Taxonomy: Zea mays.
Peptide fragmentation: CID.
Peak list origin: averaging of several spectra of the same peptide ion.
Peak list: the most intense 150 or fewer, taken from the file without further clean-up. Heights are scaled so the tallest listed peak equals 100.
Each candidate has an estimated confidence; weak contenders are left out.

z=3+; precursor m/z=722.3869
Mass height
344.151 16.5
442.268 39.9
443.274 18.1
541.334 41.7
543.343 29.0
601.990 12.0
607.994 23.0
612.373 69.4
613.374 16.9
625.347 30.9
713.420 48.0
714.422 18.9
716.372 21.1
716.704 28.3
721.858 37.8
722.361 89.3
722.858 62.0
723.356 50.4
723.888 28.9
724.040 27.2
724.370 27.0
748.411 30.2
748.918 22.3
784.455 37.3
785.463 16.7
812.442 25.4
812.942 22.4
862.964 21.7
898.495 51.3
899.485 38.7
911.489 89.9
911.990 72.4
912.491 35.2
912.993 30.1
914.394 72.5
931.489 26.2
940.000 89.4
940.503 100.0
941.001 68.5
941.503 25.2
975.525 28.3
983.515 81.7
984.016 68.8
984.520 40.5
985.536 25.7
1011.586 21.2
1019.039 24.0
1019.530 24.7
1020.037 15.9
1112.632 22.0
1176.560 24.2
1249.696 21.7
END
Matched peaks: 442.268 = y4, 541.334 = y5 +V, 612.373 = y6 +A, 713.420 = y7 +T, 784.455 = y8 +A, 898.495 = y9 +N, 1011.586 = y10 +L, 1112.632 = y11 +T, 1249.696 = y12 +H, 625.347 = y12(2+), 748.411 = y14(2+) +FV, 812.442 = y15(2+) +Q, 862.964 = y16(2+) +T, 911.489 = y17(2+) +P, 940.000 = y18(2+) +G, 983.515 = y19(2+) +S, 1019.039 = y20(2+) +A, 344.151 = b5, 931.489 = y18-17(2+), 716.372 = p-18(3+), 443.274 = y4 iso1, 613.374 = y6 iso1, 714.422 = y7 iso1, 716.704 = p-18(3+) iso1, 748.918 = y14(2+) iso1, 785.463 = y8 iso1, 812.942 = y15(2+) iso1, 899.485 = y9 iso1, 911.990 = y17(2+) iso1, 912.491 = y17(2+) iso2, 912.993 = y17(2+) iso3, 940.503 = y18(2+) iso1, 941.001 = y18(2+) iso2, 941.503 = y18(2+) iso3, 984.016 = y19(2+) iso1, 984.520 = y19(2+) iso2, 1019.530 = y20(2+) iso1, 1020.037 = y20(2+) iso2
Match: GAASGPTQFVHTLNATAVAVPR 99%
Elemental formula: C95H153N29O29 | Monoisotopic mass: 2164.1389 Da | Intensity explained: 73% | Bond coverage: 16 of 21 | Stretches of unproven order: G1-A2, F9-V10, A19-R22